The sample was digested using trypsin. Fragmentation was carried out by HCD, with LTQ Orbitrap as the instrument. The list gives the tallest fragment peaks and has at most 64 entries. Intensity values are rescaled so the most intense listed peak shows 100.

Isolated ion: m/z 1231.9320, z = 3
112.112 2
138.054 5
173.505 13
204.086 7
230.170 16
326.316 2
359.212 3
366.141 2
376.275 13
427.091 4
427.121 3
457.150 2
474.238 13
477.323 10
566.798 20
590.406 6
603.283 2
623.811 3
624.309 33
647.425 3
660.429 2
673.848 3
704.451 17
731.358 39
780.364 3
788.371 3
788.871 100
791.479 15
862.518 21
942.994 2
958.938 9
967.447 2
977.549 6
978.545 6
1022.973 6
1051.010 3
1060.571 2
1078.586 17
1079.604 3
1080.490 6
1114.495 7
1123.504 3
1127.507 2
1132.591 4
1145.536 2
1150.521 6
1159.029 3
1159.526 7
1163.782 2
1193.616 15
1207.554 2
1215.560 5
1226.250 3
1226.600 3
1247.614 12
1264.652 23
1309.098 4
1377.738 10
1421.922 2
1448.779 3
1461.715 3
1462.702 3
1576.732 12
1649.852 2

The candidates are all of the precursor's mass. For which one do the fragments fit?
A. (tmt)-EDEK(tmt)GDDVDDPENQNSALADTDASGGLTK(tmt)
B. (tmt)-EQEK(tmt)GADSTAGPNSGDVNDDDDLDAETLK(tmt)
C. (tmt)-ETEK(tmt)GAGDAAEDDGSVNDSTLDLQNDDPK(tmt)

A ((tmt)-EDEK(tmt)GDDVDDPENQNSALADTDASGGLTK(tmt)). Count the b and y ions that match: 31 for A, 4 for B and 2 for C.

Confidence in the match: near certain
Labelled peaks: whole tag (230.170); b1 (359.212); y1 (376.275); b2 (474.238); y2 (477.323); b6^2 (566.798); y3 (590.406); b3 (603.283); b7^2 (624.309); y4 (647.425); b8^2 (673.848); y5 (704.451); b9^2 (731.358); b10-NH3^2 (780.364); b10^2 (788.871); y6 (791.479); y7 (862.518); b13^2 (958.938); y8 (977.549); y8 M+1 (978.545); b14^2 (1022.973); y19-NH3^2 (1051.010); y9-H2O (1060.571); y9 (1078.586); b16-H2O^2 (1114.495); b16^2 (1123.504); b6 (1132.591); b17-NH3^2 (1150.521); b17^2 (1159.029); b17^2 M+1 (1159.526); y10 (1193.616); b18^2 (1215.560); prec-NH3^3 (1226.250); b7 (1247.614); y11 (1264.652); y12 (1377.738); y13 (1448.779); b9 (1461.715); b10 (1576.732); y15 (1649.852)